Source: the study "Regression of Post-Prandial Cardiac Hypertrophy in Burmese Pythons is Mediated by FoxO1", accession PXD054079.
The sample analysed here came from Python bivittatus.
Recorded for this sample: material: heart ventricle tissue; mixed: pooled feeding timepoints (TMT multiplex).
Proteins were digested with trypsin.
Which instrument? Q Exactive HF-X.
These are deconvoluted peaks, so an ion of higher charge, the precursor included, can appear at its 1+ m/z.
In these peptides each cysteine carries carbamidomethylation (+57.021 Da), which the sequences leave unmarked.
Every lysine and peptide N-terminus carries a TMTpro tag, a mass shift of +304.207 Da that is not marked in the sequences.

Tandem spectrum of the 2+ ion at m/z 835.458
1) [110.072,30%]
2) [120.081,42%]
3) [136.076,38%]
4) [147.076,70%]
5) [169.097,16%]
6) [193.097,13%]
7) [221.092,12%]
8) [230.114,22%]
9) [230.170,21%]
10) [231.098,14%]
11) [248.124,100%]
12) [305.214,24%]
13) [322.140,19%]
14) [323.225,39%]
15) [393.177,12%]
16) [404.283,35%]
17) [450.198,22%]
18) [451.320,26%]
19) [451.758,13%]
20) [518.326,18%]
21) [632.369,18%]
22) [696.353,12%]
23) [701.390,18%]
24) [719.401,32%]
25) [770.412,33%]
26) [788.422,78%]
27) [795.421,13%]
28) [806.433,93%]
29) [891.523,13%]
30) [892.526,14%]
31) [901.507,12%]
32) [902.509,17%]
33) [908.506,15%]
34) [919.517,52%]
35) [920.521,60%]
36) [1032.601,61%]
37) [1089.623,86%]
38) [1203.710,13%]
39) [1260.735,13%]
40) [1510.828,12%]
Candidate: VNNSSLIGIGYTQ
Posterior probability: 50%
Runners-up: VNNSSLIGLGYTQ (50%)
Assigned peaks under the best match: 136.076 imm(Y), 147.076 y1, 193.097 int(GY-CO), 221.092 int(GY), 230.114 y2-H2O, 231.098 y2-NH3, 248.124 y2, 305.214 whole tag, 322.140 int(GYT), 393.177 y3-H2O, 404.283 b1, 450.198 y4-H2O, 518.326 b2, 632.369 b3, 701.390 b4-H2O, 719.401 b4, 788.422 b5-H2O, 806.433 b5, 891.523 a6, 892.526 a6 13C, 901.507 b6-H2O, 919.517 b6, 920.521 b6 13C, 1032.601 b7, 1089.623 b8